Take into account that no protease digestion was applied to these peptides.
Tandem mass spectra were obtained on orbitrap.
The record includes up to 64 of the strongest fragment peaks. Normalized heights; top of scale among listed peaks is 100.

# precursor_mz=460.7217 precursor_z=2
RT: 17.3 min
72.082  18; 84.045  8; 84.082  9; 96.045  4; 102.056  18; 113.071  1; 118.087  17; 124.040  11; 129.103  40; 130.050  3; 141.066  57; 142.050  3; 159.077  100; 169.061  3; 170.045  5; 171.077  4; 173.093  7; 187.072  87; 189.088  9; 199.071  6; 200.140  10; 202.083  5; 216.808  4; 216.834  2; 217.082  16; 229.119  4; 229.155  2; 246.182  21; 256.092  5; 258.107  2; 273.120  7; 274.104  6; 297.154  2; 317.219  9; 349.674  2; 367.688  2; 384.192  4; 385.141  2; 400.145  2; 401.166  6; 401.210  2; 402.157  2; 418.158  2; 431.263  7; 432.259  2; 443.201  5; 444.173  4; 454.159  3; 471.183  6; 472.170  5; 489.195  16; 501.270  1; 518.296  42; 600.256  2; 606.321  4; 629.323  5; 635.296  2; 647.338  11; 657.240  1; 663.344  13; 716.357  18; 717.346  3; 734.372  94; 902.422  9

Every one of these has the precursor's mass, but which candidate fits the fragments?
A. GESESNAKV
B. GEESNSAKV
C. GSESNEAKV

(A)

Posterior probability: 99%
Peak assignments:
  118.087 y1
  246.182 y2
  317.219 y3
  431.263 y4
  518.296 y5
  647.338 y6
  734.372 y7
  367.688 y7²⁺
  187.072 b2
  274.104 b3
  229.155 y2-NH3
  501.270 y5-NH3
  629.323 y6-H2O
  716.357 y7-H2O
  717.346 y7-NH3
  169.061 b2-H2O
  256.092 b3-H2O
  385.141 b4-H2O
  472.170 b5-H2O
  159.077 a2
  189.088 int. ES-CO
  199.071 int. ES-H2O
  200.140 int. AK
  202.083 int. SN
  217.082 int. ES
  273.120 int. SNA
  418.158 int. SESN
  72.082 Imm-V
  84.045 Imm-E-H2O
  84.082 Imm-K-NH3
  102.056 Imm-E